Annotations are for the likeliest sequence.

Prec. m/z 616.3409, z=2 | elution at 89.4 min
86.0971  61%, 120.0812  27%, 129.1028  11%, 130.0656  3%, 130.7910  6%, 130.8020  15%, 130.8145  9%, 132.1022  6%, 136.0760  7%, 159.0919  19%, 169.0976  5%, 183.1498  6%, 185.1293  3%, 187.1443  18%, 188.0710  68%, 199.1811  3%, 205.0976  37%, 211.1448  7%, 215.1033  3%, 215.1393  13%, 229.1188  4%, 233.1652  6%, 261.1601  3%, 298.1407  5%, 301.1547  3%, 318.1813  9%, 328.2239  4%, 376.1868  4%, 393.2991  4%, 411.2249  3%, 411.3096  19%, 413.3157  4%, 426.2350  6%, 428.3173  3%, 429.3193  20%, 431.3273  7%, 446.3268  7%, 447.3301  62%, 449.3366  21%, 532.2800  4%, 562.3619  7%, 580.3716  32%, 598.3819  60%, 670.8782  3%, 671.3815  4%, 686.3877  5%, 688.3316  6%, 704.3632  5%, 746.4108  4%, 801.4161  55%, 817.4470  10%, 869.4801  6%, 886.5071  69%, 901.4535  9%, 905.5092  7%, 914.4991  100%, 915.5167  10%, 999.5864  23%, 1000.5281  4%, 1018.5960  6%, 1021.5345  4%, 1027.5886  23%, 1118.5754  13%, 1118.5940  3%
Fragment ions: 205.0976 = y1 +W, 318.1813 = y2 +I, 1021.5345 = y8, 1118.5940 = y9 +P, 211.1448 = b2 +IP, 411.2249 = b4 +AE, 686.3877 = b6 +KF, 801.4161 = b7 +D, 914.4991 = b8 +L, 1027.5886 = b9 +I, 261.1601 = b5-H2O(2+), 183.1498 = a2, 886.5071 = a8, 999.5864 = a9, 298.1407 = internal PAE, 376.1868 = internal FDL, 426.2350 = internal PAEK, 688.3316 = internal PAEKFD, 86.0971 = imm L/I, 120.0812 = imm F, 159.0919 = imm W
ID: IPAEKFDLIW
Reliability: 99%
PTMs: none; Formula: C61H90N12O15; Error: +1.9 ppm; Intensity explained: 48%; Source protein: ATP synthase mitochondrial F1 complex assembly factor 1 (ATPAF1, Q5TC12); Protein's organism: Homo sapiens; Neutral mass: 1230.667 Da; Stretches of unproven order: A3-E4, K5-F6

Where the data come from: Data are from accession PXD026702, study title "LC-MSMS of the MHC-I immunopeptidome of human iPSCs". The biological material was derived from Homo sapiens. Sample details: strain: Fibro-iPSC; material: cells; treatment: interferon gamma; dose: 40 ng/mL; time: 72 hours; extract: MHC class I immunoprecipitation (W6/32). The peptides were analyzed without enzymatic digestion. Instrument | Q Exactive HF.